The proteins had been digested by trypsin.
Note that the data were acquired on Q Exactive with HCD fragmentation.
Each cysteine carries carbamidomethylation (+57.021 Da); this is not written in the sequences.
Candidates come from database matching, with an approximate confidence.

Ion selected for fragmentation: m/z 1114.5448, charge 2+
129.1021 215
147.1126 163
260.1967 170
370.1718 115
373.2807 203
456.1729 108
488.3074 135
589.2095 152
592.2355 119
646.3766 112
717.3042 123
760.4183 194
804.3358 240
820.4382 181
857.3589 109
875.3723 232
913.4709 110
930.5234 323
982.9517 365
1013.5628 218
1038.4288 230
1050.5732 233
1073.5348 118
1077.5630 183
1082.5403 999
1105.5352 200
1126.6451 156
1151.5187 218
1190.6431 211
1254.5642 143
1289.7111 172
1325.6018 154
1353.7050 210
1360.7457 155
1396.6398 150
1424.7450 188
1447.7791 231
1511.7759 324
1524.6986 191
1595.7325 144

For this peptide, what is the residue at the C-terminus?
Lysine, symbol K.

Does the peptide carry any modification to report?
Yes, it has oxidation on M12.

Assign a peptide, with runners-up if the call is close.
GTEDADKSAYLM[Oxidation]GLNSADLLK (confidence 99%)

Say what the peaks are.
147.1126 y1 | 260.1967 y2 | 373.2807 y3 | 488.3074 y4 | 646.3766 y6 | 760.4183 y7 | 930.5234 y9 | 1077.5630 y10 | 1190.6431 y11 | 1353.7050 y12 | 1424.7450 y13 | 1511.7759 y14 | 820.4382 y15(2+) | 913.4709 y17(2+) | 589.2095 b6 | 717.3042 b7 | 804.3358 b8 | 875.3723 b9 | 1038.4288 b10 | 1151.5187 b11 | 129.1021 y1-H2O | 1013.5628 y10-CH4SO | 1126.6451 y11-CH4SO | 1289.7111 y12-CH4SO | 1360.7457 y13-CH4SO | 1447.7791 y14-CH4SO | 456.1729 b5-H2O | 857.3589 b9-H2O | 1082.5403 precursor-CH4SO(2+) | 1105.5352 precursor-H2O(2+)

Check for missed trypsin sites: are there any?
1 altogether: after K7.

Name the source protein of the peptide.
Myosin-6 (MYH6, P13533), residues 378 to 398.

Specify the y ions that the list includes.
y1, y2, y3, y4, y6, y7, y9, y10, y11, y12, y13, y14, y15 and y17.